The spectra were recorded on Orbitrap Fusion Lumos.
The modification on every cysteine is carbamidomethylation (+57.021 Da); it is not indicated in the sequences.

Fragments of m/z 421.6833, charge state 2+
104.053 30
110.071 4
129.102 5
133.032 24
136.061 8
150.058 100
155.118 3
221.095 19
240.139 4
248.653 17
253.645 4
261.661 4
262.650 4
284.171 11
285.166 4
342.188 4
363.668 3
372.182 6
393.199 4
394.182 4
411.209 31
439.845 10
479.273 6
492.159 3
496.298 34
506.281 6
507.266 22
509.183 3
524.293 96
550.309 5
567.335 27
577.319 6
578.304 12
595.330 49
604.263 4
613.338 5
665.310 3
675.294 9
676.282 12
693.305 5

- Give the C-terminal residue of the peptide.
  M, methionine.

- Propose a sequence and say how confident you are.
  QRGS[Phospho]IAM - 99%

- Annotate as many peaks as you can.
  150.058	y_1 +M
221.095	y_2 +A
285.166	b_2 +QR
342.188	b_3 +G
509.183	b_4 +S[Phospho]
693.305	b_6 +IA
411.209	b_4-H3PO4
492.159	b_4-NH3
524.293	b_5-H3PO4
604.263	b_5-H2O
262.650	b_5-H3PO4²⁺
595.330	b_6-H3PO4
675.294	b_6-H2O
676.282	b_6-NH3
665.310	a_6
104.053	immonium M

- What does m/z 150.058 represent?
  The ion y_1 gives the peak at m/z 150.058; it corresponds to the last residue (M), charge 1+.

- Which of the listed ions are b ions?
  b2, b3, b4 and b6.

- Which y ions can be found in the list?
  y1 and y2.

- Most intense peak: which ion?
  What appears at m/z 150.058 is y_1, namely the last residue (M), charge 1+.